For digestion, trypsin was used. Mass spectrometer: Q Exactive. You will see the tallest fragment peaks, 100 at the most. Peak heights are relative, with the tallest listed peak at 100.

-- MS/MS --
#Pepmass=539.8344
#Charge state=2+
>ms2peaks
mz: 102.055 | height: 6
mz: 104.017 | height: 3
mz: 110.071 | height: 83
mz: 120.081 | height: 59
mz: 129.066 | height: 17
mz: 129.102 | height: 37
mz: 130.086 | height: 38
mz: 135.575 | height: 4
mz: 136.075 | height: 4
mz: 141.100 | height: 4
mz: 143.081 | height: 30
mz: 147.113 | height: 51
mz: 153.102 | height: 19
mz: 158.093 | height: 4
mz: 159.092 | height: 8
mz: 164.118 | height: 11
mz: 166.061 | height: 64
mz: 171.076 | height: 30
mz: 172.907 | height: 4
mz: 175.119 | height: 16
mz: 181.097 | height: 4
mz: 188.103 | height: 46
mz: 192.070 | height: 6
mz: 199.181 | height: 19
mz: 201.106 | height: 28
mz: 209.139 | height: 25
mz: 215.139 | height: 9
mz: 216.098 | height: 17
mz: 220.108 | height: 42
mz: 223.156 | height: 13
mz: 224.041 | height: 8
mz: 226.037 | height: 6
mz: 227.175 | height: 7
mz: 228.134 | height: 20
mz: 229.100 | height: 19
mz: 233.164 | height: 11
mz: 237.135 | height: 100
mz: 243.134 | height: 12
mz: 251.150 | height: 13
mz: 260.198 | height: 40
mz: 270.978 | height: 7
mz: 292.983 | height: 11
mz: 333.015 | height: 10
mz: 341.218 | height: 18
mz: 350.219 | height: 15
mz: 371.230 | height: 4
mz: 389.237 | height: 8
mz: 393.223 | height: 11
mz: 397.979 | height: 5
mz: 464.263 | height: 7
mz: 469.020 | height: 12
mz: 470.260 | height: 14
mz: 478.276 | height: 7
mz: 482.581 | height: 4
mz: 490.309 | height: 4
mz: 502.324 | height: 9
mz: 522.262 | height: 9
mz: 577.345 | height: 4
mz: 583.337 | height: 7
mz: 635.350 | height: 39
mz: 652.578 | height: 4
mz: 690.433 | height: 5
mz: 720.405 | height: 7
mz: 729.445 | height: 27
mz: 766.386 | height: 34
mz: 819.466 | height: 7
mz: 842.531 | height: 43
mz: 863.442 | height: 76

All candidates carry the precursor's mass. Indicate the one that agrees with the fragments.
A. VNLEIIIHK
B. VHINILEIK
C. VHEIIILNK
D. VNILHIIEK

Choose B, VHINILEIK. Ion matches (b and y): 2 for A, 13 for B, 4 for C and 6 for D.

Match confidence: firm, 99%
Peak labels:
ion	m/z
y1	147.113
y2	260.198
y3	389.237
y4	502.324
y6	729.445
y7	842.531
y8^2+	490.309
b2	237.135
b3	350.219
b4	464.263
b5	577.345
b6	690.433
b7	819.466
y1-H2O	129.102
y1-NH3	130.086
y3-H2O	371.230
a2	209.139
internal-INI	341.218
internal-NILE	470.260
internal-HINI	478.276
immonium E	102.055
immonium H	110.071